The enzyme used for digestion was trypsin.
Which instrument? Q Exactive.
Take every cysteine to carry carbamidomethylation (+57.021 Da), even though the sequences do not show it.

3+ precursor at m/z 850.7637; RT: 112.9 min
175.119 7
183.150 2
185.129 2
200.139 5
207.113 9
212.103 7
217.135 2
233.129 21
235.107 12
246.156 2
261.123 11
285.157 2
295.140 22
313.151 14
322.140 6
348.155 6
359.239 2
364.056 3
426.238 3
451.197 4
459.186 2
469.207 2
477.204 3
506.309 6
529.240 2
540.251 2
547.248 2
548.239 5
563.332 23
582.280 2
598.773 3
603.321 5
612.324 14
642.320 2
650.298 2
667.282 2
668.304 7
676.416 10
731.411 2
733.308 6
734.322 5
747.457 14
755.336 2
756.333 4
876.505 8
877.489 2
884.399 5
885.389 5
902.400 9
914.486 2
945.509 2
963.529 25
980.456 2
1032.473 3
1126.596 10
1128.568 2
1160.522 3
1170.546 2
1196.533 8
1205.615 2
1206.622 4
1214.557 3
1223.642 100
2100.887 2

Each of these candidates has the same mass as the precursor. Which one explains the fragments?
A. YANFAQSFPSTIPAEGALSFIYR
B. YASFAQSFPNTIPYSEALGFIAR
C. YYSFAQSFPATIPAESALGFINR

It's B: YASFAQSFPNTIPYSEALGFIAR.

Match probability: 0.99
Assignments: 175.119 (y1), 185.129 (internal-AL), 207.113 (a2), 212.103 (internal-PN), 233.129 (internal-PY-28), 235.107 (b2), 246.156 (y2), 261.123 (internal-PY), 295.140 (internal-PNT-18), 313.151 (internal-PNT), 322.140 (b3), 348.155 (internal-PYS), 359.239 (y3), 426.238 (internal-PNTI), 451.197 (b4-18), 469.207 (b4), 506.309 (y4), 540.251 (b5), 548.239 (internal-PYSEA), 563.332 (y5), 603.321 (y11-18^2+), 612.324 (y11^2+), 650.298 (b6-18), 668.304 (b6), 676.416 (y6), 747.457 (y7), 755.336 (b7), 876.505 (y8), 884.399 (b8-18), 885.389 (b8-17), 902.400 (b8), 945.509 (y9-18), 963.529 (y9), 1126.596 (y10), 1196.533 (b11-18), 1205.615 (y11-18), 1206.622 (y11-17), 1214.557 (b11), 1223.642 (y11)